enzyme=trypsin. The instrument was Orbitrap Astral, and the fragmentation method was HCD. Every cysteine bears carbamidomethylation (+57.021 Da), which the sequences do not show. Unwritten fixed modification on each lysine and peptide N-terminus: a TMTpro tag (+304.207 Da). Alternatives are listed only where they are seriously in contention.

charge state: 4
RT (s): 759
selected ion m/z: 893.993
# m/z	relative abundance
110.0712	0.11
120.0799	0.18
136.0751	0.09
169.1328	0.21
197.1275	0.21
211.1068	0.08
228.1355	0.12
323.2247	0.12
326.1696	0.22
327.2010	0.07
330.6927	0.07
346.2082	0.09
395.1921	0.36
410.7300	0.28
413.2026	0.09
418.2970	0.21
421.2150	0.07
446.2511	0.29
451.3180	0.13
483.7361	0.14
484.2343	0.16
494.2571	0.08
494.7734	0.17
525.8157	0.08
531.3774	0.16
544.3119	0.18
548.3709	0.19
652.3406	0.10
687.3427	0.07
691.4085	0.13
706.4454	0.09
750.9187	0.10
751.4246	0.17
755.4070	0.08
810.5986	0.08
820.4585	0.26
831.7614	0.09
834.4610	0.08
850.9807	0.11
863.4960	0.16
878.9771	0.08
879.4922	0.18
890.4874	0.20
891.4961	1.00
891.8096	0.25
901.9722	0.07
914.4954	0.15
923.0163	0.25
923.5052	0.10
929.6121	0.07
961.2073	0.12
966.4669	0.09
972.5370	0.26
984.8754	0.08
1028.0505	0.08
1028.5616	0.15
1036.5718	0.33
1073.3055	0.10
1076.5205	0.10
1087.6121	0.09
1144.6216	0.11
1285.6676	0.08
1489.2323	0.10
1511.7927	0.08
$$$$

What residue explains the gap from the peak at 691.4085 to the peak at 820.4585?
It works out to 129.0500, which fits glutamate (E) (residue mass 129.0426).

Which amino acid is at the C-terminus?
It is lysine (K).

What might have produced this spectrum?
ILCEAPVESVVQVSGTVISRPAGQENPK (confidence 0.99)

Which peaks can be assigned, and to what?
b5 at 891.4961; y17^2 at 1036.5718; y16^2 at 972.5370; b4 at 820.4585; y15^2 at 923.0163; internal PVE at 326.1696; b1 at 418.2970; y2 at 548.3709; y14^2 at 879.4922; y11^2 M+1 at 751.4246; a5 at 863.4960; b2 at 531.3774; y15-NH3^2 at 914.4954; y1 at 451.3180; b3 at 691.4085; y13^2 at 850.9807; y8 at 1144.6216; y11^2 at 750.9187; internal PVES at 413.2026; b7 at 1087.6121; y17-NH3^2 at 1028.0505; b9-H2O at 1285.6676; internal VVQ at 327.2010

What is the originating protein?
Aspartate--tRNA ligase, mitochondrial (DARS2, Q6PI48), residues 106 to 133.

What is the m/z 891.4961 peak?
m/z 891.4961 is b5: the first 5 residues (ILCEA), charge 1+.

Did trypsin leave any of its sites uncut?
None were missed.